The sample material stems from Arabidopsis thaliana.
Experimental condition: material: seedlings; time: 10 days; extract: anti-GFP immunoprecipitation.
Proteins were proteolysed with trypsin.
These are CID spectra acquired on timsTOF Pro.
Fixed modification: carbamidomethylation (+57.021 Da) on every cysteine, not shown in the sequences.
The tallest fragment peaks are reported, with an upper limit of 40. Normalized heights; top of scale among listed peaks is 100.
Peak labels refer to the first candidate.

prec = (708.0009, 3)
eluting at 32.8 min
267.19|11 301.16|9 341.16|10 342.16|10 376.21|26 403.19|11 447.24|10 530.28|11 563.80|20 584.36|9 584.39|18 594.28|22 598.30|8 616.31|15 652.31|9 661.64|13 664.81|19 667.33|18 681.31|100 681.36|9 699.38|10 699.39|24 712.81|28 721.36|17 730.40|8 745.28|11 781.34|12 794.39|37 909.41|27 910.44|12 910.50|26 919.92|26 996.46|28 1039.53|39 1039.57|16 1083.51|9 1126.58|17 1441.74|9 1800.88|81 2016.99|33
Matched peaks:
y4 447.24
y5 +M(ox) 594.28
y6 +S 681.31
y6^2 341.16
y7 +I 794.39
y8 +D 909.41
y9 +S 996.46
b5 584.36
b6 +D 699.38
b8 +PN 910.50
b9 +E 1039.53
b10 +S 1126.58
b12^2 +SD 664.81
b13 +I 1441.74
b13^2 721.36
y5-CH4SO 530.28
b11-H2O^2 598.30
Proposed sequence: GKVWLDPNESSDISM(ox)ANSR
Probability: 90%
Competing matches: nothing close
Mods: oxidation on M15
Elemental formula: C88H140N26O33S
Monoisotopic mass: 2120.9797 Da
Precursor error: +0.6 ppm
Intensity explained: 48%
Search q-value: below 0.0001
Order not shown by the fragments: G1-L5, P7-N8, A16-R19